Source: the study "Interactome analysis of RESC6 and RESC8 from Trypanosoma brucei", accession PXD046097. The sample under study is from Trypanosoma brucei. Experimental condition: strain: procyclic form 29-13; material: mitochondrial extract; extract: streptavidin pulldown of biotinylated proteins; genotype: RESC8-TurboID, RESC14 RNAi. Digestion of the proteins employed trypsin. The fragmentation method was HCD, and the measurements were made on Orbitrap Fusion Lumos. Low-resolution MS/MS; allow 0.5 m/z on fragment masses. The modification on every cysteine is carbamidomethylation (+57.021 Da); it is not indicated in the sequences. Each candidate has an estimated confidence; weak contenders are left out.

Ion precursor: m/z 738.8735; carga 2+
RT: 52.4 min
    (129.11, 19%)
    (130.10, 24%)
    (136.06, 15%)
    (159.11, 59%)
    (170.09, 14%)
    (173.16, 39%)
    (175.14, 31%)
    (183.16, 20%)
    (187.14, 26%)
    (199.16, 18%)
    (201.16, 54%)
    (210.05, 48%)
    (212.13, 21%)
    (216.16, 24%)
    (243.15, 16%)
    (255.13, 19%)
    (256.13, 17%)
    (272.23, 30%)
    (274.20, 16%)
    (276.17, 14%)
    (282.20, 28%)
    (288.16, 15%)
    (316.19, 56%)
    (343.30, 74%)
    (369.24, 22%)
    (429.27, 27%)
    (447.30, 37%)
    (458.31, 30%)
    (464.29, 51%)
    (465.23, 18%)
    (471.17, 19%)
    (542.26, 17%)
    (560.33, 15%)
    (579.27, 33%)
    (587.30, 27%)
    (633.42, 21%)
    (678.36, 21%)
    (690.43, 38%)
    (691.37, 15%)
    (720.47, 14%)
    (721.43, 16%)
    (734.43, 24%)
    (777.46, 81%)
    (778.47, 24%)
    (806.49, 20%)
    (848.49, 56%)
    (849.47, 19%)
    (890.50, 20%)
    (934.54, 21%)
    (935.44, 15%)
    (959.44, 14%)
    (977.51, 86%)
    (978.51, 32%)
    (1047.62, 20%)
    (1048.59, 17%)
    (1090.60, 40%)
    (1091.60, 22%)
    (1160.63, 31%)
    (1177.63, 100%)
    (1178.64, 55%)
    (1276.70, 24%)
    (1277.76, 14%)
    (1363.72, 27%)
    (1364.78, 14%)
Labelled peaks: 175.14 [y1], 343.30 [y3], 458.31 [y4], 587.30 [y5], 734.43 [y6], 848.49 [y7], 977.51 [y8], 1090.60 [y9], 1177.63 [y10], 1276.70 [y11], 1363.72 [y12], 201.16 [b2], 890.50 [b8], 255.13 [y2-17], 1160.63 [y10-17], 183.16 [b2-18], 282.20 [b3-18], 369.24 [b4-18], 173.16 [a2], 272.23 [y2 or a3], 849.47 [y7 isotope], 978.51 [y8 isotope], 1091.60 [y9 isotope], 1178.64 [y10 isotope], 1277.76 [y11 isotope], 1364.78 [y12 isotope]
Likeliest peptide: ISVSLENFEDAPR
Reliability: confident, 99%
Mods: none
Matched intensity: 50%
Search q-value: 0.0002
Residues the ladder does not order: A11-P12